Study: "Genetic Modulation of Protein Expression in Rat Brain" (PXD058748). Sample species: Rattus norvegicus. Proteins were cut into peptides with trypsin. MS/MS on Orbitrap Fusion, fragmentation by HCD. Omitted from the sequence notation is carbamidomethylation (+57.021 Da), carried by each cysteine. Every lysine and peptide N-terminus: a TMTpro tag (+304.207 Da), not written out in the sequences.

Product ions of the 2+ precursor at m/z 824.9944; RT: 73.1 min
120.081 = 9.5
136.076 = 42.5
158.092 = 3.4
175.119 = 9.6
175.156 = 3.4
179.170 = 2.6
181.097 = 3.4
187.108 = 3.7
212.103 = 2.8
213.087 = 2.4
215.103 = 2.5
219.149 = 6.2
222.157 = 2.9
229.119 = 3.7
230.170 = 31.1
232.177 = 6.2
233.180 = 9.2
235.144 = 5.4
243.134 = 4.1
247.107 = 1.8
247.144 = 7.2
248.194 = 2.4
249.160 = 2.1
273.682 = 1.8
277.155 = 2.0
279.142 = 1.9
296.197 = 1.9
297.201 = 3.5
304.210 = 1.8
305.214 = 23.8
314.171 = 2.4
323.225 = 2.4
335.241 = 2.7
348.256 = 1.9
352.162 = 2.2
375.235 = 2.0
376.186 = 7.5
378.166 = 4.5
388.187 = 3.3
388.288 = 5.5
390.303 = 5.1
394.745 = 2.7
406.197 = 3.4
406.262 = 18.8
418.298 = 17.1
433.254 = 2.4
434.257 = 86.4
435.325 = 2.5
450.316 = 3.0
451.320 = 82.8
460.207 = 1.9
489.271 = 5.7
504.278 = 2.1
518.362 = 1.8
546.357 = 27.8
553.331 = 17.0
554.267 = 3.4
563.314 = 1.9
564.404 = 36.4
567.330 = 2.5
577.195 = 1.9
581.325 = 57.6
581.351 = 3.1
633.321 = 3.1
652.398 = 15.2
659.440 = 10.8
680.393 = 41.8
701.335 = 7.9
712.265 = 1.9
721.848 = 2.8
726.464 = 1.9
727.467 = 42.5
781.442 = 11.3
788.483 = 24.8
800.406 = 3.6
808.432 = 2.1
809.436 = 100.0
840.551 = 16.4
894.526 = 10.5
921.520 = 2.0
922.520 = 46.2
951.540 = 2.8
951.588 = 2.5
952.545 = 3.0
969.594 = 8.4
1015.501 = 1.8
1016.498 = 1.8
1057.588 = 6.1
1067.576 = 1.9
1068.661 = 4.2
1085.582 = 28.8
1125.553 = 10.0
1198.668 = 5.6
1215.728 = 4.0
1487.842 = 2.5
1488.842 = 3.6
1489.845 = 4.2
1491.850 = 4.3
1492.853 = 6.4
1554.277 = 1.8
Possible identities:
1) EFVEIYIK (99%)
Modifications: only the fixed ones; Calculated mass: 1647.9733 Da; Precursor mass error: +0.6 ppm; Bonds covered: 7 of 7; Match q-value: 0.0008; Precursor neutral mass: 1647.974 Da
Fragment ions: 120.081 (imm. F), 136.076 (imm. Y), 219.149 (FV-CO internal), 229.119 (VE internal), 243.134 (EI internal), 247.144 (FV internal), 249.160 (IY-CO internal), 277.155 (IY internal), 305.214 (whole tag), 376.186 (FVE internal), 388.187 (EIY-H2O internal), 406.197 (EIY internal), 406.262 (a1+), 434.257 (b1+), 451.320 (y1+), 489.271 (FVEI internal), 553.331 (a2+), 563.314 (b2-H2O+), 564.404 (y2+), 581.325 (b2+), 652.398 (a3+), 680.393 (b3+), 727.467 (y3+), 781.442 (a4+), 809.436 (b4+), 840.551 (y4+), 894.526 (a5+), 922.520 (b5+), 951.588 (y5-H2O+), 969.594 (y5+), 1057.588 (a6+), 1067.576 (b6-H2O+), 1068.661 (y6+), 1085.582 (b6+), 1198.668 (b7+), 1215.728 (y7+)